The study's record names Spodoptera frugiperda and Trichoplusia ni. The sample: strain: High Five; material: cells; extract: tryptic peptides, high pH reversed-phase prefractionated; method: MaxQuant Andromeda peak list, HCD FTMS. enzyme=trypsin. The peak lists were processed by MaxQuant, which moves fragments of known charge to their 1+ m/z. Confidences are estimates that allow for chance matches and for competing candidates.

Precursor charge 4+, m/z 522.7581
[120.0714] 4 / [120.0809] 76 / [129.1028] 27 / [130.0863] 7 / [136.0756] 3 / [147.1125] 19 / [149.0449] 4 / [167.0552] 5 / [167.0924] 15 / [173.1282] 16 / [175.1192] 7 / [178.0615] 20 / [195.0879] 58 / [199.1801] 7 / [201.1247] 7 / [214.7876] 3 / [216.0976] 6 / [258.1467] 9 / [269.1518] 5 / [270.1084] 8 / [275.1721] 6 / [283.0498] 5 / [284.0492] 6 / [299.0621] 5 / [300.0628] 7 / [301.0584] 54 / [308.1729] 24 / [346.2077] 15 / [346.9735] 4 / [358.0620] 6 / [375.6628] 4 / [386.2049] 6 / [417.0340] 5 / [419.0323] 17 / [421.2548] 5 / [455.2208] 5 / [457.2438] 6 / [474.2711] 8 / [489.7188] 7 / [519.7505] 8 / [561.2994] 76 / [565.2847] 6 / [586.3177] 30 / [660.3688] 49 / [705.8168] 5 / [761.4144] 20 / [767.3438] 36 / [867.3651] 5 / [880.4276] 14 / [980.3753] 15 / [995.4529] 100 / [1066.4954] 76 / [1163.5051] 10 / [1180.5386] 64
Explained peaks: b10 at 995.4529, imm. F at 120.0809, b11 at 1066.4954, y5 at 561.2994, b12 at 1180.5386, internal GH at 195.0879, y6 at 660.3688, b8 at 767.3438, y1-H2O at 129.1028, y7 at 761.4144, y1 at 147.1125, internal TV-CO at 173.1282, y3 at 346.2077, internal GH-CO at 167.0924, b9 at 880.4276, b12-NH3 at 1163.5051, y2-NH3 at 258.1467, y4 at 474.2711, y1-NH3 at 130.0863, internal TV at 201.1247, b10-NH3 2+ at 489.7188, y4-NH3 at 457.2438, internal VSQA at 386.2049, y2 at 275.1721, internal SQ at 216.0976, b6 at 565.2847, b14-H2O 2+ at 705.8168, b8-NH3 2+ at 375.6628
Peptide matches:
1) KGGQGHSDLDANFTVSQAQK (high)
Modifications: none | Formula: C87H138N28O32 | Monoisotopic mass: 2087.0032 Da | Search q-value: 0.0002 | Measured neutral mass: 2087.003 Da